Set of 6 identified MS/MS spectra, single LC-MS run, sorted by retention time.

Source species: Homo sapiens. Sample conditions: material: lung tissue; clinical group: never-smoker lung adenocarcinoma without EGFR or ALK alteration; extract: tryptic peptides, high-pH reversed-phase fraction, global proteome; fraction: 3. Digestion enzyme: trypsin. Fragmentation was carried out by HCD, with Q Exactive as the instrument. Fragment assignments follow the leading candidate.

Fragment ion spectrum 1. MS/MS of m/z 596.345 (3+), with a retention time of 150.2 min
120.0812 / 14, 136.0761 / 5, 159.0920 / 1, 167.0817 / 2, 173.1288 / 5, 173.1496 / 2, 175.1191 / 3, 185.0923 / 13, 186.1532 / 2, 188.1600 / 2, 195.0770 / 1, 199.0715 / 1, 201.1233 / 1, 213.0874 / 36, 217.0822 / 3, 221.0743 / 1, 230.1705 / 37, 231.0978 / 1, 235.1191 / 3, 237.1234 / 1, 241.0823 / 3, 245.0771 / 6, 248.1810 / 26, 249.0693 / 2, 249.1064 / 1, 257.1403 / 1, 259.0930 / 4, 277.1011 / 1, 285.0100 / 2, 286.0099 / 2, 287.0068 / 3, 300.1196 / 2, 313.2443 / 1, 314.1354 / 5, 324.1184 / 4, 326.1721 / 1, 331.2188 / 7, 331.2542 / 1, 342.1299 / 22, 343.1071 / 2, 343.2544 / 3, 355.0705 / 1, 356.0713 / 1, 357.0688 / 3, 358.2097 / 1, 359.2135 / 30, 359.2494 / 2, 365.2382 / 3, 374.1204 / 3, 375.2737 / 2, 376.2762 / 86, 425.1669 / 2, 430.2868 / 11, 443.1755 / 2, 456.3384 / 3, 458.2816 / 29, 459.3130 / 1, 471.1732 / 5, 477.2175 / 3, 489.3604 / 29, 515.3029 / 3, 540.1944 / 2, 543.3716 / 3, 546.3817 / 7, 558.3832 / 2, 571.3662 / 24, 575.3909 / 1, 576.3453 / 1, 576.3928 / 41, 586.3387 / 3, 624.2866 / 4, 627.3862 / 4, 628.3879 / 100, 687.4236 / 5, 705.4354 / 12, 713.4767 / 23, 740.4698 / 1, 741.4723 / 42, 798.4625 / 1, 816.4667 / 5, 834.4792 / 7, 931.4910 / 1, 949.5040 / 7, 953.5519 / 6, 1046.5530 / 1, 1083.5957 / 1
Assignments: {"376.2762": "y1 +K(+229.16)", "489.3604": "y2 +I", "576.3928": "y3 +S", "705.4354": "y4 +E", "834.4792": "y5 +E", "949.5040": "y6 +D", "1046.5530": "y7 +P", "359.2135": "b1 +(+229.16)-E", "458.2816": "b2 +V", "571.3662": "b3 +L", "628.3879": "b4 +G", "741.4723": "b5 +L", "953.5519": "b7 +PD", "359.2494": "y1-NH3", "558.3832": "y3-H2O", "687.4236": "y4-H2O", "816.4667": "y5-H2O", "931.4910": "y6-H2O", "331.2188": "a1", "430.2868": "a2", "543.3716": "a3", "713.4767": "a5", "173.1288": "int(SI-CO)", "185.0923": "int(PD-CO)", "199.0715": "int(ES-H2O)", "201.1233": "int(SI)", "213.0874": "int(PD)", "217.0822": "int(ES)", "231.0978": "int(EE-CO)", "241.0823": "int(EE-H2O)", "245.0771": "int(DE)", "259.0930": "int(EE)", "324.1184": "int(PDE-H2O)", "326.1721": "int(LPD)", "342.1299": "int(PDE)", "374.1204": "int(DEE)", "471.1732": "int(PDEE)", "230.1705": "whole tag"}
What it could be:
1) (+229.16)-EVLGLPDEESIK(+229.16) | firm, 99%
Formula: C74[13C]8H137N15[15N]2O26; Matched intensity: 81%; Residues whose order the peaks leave open: none

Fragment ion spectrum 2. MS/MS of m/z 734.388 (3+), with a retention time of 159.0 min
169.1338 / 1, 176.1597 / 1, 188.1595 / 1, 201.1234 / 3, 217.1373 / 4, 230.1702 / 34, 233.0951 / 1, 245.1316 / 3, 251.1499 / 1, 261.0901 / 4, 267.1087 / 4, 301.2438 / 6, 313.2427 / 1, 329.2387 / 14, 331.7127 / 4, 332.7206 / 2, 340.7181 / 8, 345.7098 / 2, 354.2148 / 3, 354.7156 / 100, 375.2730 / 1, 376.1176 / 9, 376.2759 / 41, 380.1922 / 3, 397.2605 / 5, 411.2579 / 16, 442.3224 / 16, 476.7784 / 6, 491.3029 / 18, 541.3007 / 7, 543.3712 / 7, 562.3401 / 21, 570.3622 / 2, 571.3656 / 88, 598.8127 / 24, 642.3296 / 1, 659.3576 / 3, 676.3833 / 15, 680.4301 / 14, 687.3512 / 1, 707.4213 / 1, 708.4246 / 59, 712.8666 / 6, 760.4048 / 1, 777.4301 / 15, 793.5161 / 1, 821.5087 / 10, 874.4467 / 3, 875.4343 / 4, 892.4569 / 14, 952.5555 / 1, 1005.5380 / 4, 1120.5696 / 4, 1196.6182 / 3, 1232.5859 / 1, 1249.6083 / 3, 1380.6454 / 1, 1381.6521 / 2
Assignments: {"376.2759": "y1 +K(+229.16)", "491.3029": "y2 +D", "562.3401": "y3 +A", "676.3833": "y4 +N", "777.4301": "y5 +T", "892.4569": "y6 +D", "1005.5380": "y7 +L", "1120.5696": "y8 +D", "1249.6083": "y9 +E", "1380.6454": "y10 +M", "329.2387": "b1 +(+229.16)-V", "442.3224": "b2 +I", "571.3656": "b3 +E", "708.4246": "b4 +H", "354.7156": "b4 2+", "821.5087": "b5 +I", "411.2579": "b5 2+", "952.5555": "b6 +M", "476.7784": "b6 2+", "541.3007": "b7 2+ +E", "1196.6182": "b8 +D", "598.8127": "b8 2+", "712.8666": "b10 2+ +LD", "659.3576": "y4-NH3", "760.4048": "y5-NH3", "874.4467": "y6-H2O", "875.4343": "y6-NH3", "1232.5859": "y9-NH3", "345.7098": "b4-H2O 2+", "301.2438": "a1", "543.3712": "a3", "680.4301": "a4", "793.5161": "a5", "217.1373": "int(IM-CO)", "233.0951": "int(ME-CO)", "245.1316": "int(IM)", "251.1499": "int(HI)", "261.0901": "int(ME)", "267.1087": "int(EH)", "376.1176": "int(MED)", "380.1922": "int(IEH)", "230.1702": "whole tag"}
What it could be:
1) (+229.16)-VIEHIMEDLDTNADK(+229.16) | firm, 99%
Formula: C89[13C]8H159N21[15N]2O32S; Matched intensity: 94%; Residues whose order the peaks leave open: none

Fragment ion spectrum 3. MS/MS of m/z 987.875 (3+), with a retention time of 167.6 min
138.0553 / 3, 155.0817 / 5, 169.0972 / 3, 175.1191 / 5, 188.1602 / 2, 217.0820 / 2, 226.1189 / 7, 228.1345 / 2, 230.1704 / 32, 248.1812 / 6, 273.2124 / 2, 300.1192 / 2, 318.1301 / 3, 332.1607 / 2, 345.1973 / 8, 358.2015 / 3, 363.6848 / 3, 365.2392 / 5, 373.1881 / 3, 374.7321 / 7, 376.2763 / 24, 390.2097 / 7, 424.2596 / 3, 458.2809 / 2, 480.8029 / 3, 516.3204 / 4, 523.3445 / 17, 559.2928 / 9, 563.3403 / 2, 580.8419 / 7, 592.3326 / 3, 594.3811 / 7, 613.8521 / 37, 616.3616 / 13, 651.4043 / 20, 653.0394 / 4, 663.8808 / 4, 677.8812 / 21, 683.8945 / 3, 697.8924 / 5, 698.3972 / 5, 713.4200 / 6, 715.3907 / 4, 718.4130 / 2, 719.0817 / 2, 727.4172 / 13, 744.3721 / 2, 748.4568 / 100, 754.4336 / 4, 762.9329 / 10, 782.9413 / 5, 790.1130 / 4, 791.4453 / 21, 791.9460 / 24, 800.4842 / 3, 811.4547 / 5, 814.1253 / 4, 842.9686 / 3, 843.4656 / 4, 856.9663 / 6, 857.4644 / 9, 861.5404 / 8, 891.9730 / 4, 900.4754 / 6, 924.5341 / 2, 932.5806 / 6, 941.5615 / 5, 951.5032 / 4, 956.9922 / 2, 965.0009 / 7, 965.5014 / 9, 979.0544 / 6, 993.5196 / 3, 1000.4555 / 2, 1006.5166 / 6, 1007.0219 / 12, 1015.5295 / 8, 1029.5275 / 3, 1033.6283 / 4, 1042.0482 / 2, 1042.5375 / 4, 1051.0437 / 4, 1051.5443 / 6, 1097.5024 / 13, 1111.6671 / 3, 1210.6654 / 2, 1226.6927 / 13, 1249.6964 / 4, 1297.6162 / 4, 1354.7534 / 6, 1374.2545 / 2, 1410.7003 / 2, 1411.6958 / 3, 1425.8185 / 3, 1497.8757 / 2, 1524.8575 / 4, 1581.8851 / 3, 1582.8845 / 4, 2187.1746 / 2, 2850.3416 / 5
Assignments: {"376.2763": "y1 +K(+229.16)", "523.3445": "y2 +F", "594.3811": "y3 +A", "651.4043": "y4 +G", "748.4568": "y5 +P", "374.7321": "y5 2+", "861.5404": "y6 +L", "932.5806": "y7 +A", "1033.6283": "y8 +T", "1249.6964": "y10 +SE", "345.1973": "b1 +(+229.16)-D", "559.2928": "b3 +VD", "715.3907": "b4 +R", "358.2015": "b4 2+", "941.5615": "b6 +II", "1111.6671": "b8 +GL", "1226.6927": "b9 +D", "613.8521": "b9 2+", "1354.7534": "b10 +Q", "677.8812": "b10 2+", "727.4172": "b11 2+ +V", "1524.8575": "b12 +A", "762.9329": "b12 2+", "1581.8851": "b13 +G", "791.4453": "b13 2+", "856.9663": "b14 2+ +M", "900.4754": "b15 2+ +S", "965.0009": "b16 2+ +E", "1015.5295": "b17 2+ +T", "1051.0437": "b18 2+ +A", "458.2809": "y7-NH3 2+", "811.4547": "b5-NH3", "924.5341": "b6-NH3", "718.4130": "b11-H2O 2+", "891.9730": "b15-NH3 2+", "1006.5166": "b17-H2O 2+", "1007.0219": "b17-NH3 2+", "1042.0482": "b18-H2O 2+", "1042.5375": "b18-NH3 2+", "155.0817": "int(PG)", "217.0820": "int(SE)", "226.1189": "int(PGA)", "228.1345": "int(QV)", "300.1192": "int(SET-H2O)", "318.1301": "int(SET)", "373.1881": "int(PGAF)", "230.1704": "whole tag", "791.9460": "b13 2+ iso1", "857.4644": "b14 2+ iso1", "965.5014": "b16 2+ iso1", "1051.5443": "b18 2+ iso1", "1582.8845": "b13 iso1"}
What it could be:
1) (+229.16)-DVDRIIGLDQVAGMSETALPGAFK(+229.16) | firm, 99%
Formula: C125[13C]8H219N31[15N]2O40S; Matched intensity: 74%; Residues whose order the peaks leave open: V2-D3, G7-L8

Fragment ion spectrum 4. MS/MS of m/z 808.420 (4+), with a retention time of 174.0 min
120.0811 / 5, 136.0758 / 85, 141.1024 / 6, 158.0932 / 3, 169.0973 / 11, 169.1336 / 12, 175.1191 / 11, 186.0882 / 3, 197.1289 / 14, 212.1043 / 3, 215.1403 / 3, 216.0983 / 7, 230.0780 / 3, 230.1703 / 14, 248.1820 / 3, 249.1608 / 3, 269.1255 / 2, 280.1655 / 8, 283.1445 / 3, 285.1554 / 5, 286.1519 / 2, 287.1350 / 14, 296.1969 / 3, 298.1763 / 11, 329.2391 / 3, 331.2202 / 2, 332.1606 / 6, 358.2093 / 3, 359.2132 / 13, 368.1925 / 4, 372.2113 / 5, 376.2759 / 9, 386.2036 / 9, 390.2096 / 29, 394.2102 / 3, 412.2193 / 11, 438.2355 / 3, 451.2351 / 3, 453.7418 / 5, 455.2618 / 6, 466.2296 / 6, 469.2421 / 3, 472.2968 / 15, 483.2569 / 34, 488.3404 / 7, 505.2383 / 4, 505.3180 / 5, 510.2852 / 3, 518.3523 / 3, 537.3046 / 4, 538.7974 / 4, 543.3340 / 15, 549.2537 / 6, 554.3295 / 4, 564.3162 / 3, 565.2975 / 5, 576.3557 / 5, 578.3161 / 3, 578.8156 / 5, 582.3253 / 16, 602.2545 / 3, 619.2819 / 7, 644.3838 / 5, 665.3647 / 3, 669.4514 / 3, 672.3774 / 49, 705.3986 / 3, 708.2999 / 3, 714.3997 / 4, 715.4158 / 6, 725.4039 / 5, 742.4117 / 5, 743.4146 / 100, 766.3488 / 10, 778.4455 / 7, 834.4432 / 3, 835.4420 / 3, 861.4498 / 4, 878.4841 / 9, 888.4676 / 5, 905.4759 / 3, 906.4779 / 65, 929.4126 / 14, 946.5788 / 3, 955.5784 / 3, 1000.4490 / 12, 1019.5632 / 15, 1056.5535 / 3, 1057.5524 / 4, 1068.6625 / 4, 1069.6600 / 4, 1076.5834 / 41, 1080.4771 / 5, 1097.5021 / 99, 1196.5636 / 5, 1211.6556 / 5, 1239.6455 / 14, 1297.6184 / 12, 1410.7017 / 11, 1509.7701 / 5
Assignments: {"175.1191": "y1 +R", "390.2096": "y3 +SQ", "505.2383": "y4 +D", "619.2819": "y5 +N", "766.3488": "y6 +F", "929.4126": "y7 +Y", "1000.4490": "y8 +A", "1097.5021": "y9 +P", "549.2537": "y9 2+", "1196.5636": "y10 +V", "1297.6184": "y11 +T", "1410.7017": "y12 +I", "1509.7701": "y13 +V", "359.2132": "b1 +(+229.16)-E", "472.2968": "b2 +I", "543.3340": "b3 +A", "672.3774": "b4 +E", "743.4146": "b5 +A", "906.4779": "b6 +Y", "1019.5632": "b7 +L", "1076.5834": "b8 +G", "1239.6455": "b9 +Y", "158.0932": "y1-NH3", "286.1519": "y2-NH3", "602.2545": "y5-NH3", "1080.4771": "y9-NH3", "725.4039": "b5-H2O", "888.4676": "b6-H2O", "331.2202": "a1", "644.3838": "a4", "715.4158": "a5", "878.4841": "a6", "1211.6556": "a9", "141.1024": "int(PA-CO)", "169.0973": "int(PA)", "169.1336": "int(PV-CO)", "186.0882": "int(NA)", "197.1289": "int(PV)", "215.1403": "int(IT)", "216.0983": "int(TN)", "230.0780": "int(ND)", "269.1255": "int(TNA-H2O)", "280.1655": "int(PVT-H2O)", "285.1554": "int(NAV)", "287.1350": "int(TNA)", "298.1763": "int(PVT)", "332.1606": "int(PAY)", "386.2036": "int(VTNA)", "412.2193": "int(PVTN)", "483.2569": "int(PVTNA)", "582.3253": "int(PVTNAV)", "708.2999": "int(PAYFND)", "120.0811": "immonium F", "136.0758": "immonium Y", "230.1703": "whole tag"}
What it could be:
1) (+229.16)-EIAEAYLGYPVTNAVITVPAYFNDSQR | firm, 99%
Formula: C145[13C]4H225N34[15N]O45; Matched intensity: 83%; Residues whose order the peaks leave open: P10-A14, S25-Q26

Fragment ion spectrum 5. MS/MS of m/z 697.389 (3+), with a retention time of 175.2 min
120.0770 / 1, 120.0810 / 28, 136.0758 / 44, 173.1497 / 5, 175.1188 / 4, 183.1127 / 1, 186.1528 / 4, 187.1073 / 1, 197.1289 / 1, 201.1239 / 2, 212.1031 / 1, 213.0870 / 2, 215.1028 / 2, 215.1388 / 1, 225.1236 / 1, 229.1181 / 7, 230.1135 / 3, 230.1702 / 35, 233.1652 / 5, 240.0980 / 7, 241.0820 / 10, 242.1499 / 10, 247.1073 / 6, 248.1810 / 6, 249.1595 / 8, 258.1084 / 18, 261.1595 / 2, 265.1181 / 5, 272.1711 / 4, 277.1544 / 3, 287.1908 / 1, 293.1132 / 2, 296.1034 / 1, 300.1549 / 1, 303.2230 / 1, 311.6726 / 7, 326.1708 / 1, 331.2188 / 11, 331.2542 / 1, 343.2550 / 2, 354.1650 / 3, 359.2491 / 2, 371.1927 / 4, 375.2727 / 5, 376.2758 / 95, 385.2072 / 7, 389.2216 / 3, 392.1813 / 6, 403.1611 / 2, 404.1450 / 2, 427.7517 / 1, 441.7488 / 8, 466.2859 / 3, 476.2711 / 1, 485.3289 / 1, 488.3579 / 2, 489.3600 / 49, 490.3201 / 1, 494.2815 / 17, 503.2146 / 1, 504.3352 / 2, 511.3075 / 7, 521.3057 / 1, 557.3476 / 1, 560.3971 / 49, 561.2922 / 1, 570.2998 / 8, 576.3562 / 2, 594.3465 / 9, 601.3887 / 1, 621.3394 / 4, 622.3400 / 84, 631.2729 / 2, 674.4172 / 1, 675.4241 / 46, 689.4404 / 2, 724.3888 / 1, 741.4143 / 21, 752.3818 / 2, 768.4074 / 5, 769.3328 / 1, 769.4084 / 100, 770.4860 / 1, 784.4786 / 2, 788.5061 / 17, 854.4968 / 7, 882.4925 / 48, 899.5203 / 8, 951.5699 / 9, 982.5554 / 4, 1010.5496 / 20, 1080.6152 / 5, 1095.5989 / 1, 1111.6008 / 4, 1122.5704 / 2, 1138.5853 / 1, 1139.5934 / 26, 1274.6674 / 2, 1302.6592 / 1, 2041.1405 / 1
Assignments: {"376.2758": "y1 +K(+229.16)", "489.3600": "y2 +I", "560.3971": "y3 +A", "675.4241": "y4 +D", "788.5061": "y5 +L", "951.5699": "y6 +Y", "1080.6152": "y7 +E", "331.2188": "b1 +(+229.16)-T", "494.2815": "b2 +Y", "622.3400": "b3 +Q", "769.4084": "b4 +F", "882.4925": "b5 +L", "1010.5496": "b6 +Q", "1139.5934": "b7 +E", "1302.6592": "b8 +Y", "359.2491": "y1-NH3", "476.2711": "b2-H2O", "752.3818": "b4-NH3", "1122.5704": "b7-NH3", "303.2230": "a1", "466.2859": "a2", "594.3465": "a3", "741.4143": "a4", "854.4968": "a5", "982.5554": "a6", "1111.6008": "a7", "1274.6674": "a8", "201.1239": "int(LD-CO)", "229.1181": "int(LD)", "230.1135": "int(QE-CO)", "233.1652": "int(FL-CO)", "240.0980": "int(QE-H2O)", "242.1499": "int(LQ)", "249.1595": "int(YL-CO)", "258.1084": "int(QE)", "261.1595": "int(FL)", "265.1181": "int(EY-CO)", "277.1544": "int(YL)", "293.1132": "int(EY)", "300.1549": "int(LDA)", "371.1927": "int(LQE)", "389.2216": "int(QFL)", "392.1813": "int(YLD)", "120.0810": "immonium F", "136.0758": "immonium Y", "230.1702": "whole tag"}
What it could be:
1) (+229.16)-TYQFLQEYLDAIK(+229.16) | firm, 99%
Formula: C93[13C]8H154N18[15N]2O27; Matched intensity: 84%; Residues whose order the peaks leave open: none

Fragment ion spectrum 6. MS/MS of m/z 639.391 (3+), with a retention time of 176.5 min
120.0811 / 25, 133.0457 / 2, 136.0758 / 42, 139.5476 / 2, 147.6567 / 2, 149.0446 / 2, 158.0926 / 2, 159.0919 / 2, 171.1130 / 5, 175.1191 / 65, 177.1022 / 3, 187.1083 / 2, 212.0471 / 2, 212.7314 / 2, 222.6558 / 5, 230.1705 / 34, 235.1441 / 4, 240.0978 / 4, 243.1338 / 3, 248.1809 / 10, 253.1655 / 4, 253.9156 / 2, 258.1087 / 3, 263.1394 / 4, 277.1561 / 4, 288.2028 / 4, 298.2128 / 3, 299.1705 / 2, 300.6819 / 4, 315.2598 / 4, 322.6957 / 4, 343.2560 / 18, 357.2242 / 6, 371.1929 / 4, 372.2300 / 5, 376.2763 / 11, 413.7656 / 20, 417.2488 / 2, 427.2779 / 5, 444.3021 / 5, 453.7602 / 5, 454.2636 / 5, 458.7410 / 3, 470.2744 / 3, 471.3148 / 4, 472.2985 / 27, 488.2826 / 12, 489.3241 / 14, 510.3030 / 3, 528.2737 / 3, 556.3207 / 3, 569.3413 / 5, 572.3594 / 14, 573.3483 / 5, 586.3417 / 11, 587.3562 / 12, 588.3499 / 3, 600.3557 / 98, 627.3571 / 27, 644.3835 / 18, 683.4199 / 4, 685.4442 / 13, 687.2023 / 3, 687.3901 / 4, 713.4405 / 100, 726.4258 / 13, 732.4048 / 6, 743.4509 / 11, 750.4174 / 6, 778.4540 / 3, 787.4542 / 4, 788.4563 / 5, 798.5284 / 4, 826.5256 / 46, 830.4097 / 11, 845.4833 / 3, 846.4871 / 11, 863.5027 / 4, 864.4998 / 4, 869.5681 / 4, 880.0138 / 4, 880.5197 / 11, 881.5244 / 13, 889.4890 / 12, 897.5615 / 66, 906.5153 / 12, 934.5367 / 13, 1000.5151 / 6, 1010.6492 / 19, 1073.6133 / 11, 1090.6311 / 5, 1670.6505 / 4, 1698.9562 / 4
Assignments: {"175.1191": "y1 +R", "444.3021": "y3 +IR", "222.6558": "y3 2+", "573.3483": "y4 +E", "644.3835": "y5 +A", "322.6957": "y5 2+", "743.4509": "y6 +V", "372.2300": "y6 2+", "906.5153": "y7 +Y", "453.7602": "y7 2+", "510.3030": "y8 2+ +L", "1090.6311": "y9 +A", "787.4542": "y13 2+", "343.2560": "b1 +(+229.16)-L", "472.2985": "b2 +E", "600.3557": "b3 +Q", "713.4405": "b4 +L", "826.5256": "b5 +L", "897.5615": "b6 +A", "1010.6492": "b7 +L", "158.0926": "y1-NH3", "427.2779": "y3-NH3", "556.3207": "y4-NH3", "627.3571": "y5-NH3", "726.4258": "y6-NH3", "889.4890": "y7-NH3", "1073.6133": "y9-NH3", "778.4540": "y13-H2O 2+", "315.2598": "a1", "572.3594": "a3", "685.4442": "a4", "798.5284": "a5", "869.5681": "a6", "171.1130": "int(VA)", "235.1441": "int(YV-CO)", "240.0978": "int(EQ-H2O)", "243.1338": "int(EI)", "258.1087": "int(EQ)", "263.1394": "int(YV)", "277.1561": "int(LY)", "298.2128": "int(LLA)", "371.1929": "int(EQL)", "470.2744": "int(AEIR)", "136.0758": "immonium Y", "230.1705": "whole tag", "454.2636": "y7 2+ iso1"}
What it could be:
1) (+229.16)-LEQLLALYVAEIRR | firm, 99%
Formula: C85[13C]4H151N22[15N]O23; Matched intensity: 72%; Residues whose order the peaks leave open: I12-R13